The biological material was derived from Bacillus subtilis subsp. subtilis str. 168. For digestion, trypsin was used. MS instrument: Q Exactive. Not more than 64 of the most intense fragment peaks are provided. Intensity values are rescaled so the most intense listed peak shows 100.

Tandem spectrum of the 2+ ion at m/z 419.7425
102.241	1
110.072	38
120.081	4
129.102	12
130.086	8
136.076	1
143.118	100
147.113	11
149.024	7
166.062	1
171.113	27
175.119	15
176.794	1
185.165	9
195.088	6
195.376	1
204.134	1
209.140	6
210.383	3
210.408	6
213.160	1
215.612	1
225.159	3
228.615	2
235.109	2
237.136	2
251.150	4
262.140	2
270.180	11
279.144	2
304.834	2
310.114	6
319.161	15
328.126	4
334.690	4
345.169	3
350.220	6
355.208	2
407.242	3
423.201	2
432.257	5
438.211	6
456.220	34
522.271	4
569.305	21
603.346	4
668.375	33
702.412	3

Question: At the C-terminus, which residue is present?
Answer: Lysine, i.e. K.

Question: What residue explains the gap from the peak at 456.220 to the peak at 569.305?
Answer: The separation is 113.085, consistent with leucine or isoleucine (L/I) at residue mass 113.084.

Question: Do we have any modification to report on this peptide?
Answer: No.

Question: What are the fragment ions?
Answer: y1 (147.113) | y2 (262.140) | y3 (319.161) | y4 (456.220) | y4²⁺ (228.615) | y5 (569.305) | y6 (668.375) | y6²⁺ (334.690) | b2 (171.113) | b3 (270.180) | y1-H2O (129.102) | y1-NH3 (130.086) | y4-H2O (438.211) | a2 (143.118) | int(IV-CO) (185.165) | int(HG) (195.088) | int(IV) (213.160) | int(IH) (251.150) | int(HGD) (310.114) | int(VIH) (350.220) | int(VIHG) (407.242) | int(IHGD) (423.201) | immonium H (110.072)

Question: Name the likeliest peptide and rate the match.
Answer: GIVIHGDK [99%]

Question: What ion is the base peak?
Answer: That peak, m/z 143.118, is a2: the first 2 residues (GI), charge 1+, minus CO.

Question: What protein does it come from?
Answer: Bifunctional riboflavin kinase/FMN adenylyltransferase (ribC, P54575), residues 194 to 201.

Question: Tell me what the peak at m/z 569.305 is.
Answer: The signal at m/z 569.305 is annotated y5: the last 5 residues (IHGDK), charge 1+.